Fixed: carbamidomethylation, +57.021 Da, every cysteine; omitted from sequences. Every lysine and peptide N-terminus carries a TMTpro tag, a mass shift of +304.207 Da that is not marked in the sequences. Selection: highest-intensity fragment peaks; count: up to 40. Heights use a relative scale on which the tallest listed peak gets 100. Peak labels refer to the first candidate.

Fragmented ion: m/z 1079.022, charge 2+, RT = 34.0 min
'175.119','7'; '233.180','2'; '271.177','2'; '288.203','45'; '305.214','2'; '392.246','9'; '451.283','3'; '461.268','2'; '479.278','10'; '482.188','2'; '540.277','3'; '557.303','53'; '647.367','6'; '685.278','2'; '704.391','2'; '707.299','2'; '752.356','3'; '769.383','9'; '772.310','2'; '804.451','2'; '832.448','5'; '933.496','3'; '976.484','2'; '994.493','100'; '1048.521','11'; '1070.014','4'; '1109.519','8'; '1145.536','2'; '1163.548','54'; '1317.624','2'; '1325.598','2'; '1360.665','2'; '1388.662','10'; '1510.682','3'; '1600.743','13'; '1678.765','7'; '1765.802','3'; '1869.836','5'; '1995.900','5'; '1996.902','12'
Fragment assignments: 175.12: y1 +R; 288.20: y2 +L; 557.30: y5 +GPD; 769.38: y7 +PD; 994.49: y10 +PGA; 1109.52: y11 +D; 1325.60: y13 +TD; 1510.68: y15 +GQ; 1678.77: y17 +PA; 1765.80: y18 +S; 392.25: b1 +S; 479.28: b2 +S; 647.37: b4 +PA; 704.39: b5 +G; 832.45: b6 +Q; 933.50: b7 +T; 1048.52: b8 +D; 1163.55: b9 +D; 1317.62: b11 +PG; 1388.66: b12 +A; 1600.74: b14 +PD; 1869.84: b17 +GPD; 271.18: y2-NH3; 540.28: y5-NH3; 752.36: y7-NH3; 976.48: y10-H2O; 461.27: b2-H2O; 1145.54: b9-H2O; 451.28: a2; 804.45: a6; 1360.67: a12; 1070.01: precursor-H2O^2; 482.19: internal PDGPD; 305.21: intact tag
Leading candidate: SSPAGQTDDPGAPDGPDLR, probability 99%
Monoisotopic mass: 2156.0306 Da
Intensity explained: 94%
Bond coverage: 13 of 18
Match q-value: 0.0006
Organism: Mus musculus
Neutral mass: 2156.029 Da
Specificity: one end was not made by the enzyme
Residues whose order the peaks leave open: P3-A4, P10-G11, P13-D14, G15-D17

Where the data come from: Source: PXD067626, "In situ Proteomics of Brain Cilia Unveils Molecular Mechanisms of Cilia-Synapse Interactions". The sample material stems from Mus musculus. Recorded for this sample: extract: streptavidin-enriched biotinylated proteins; fraction: fraction 1. The proteins had been digested by trypsin. Precursors were fragmented using HCD.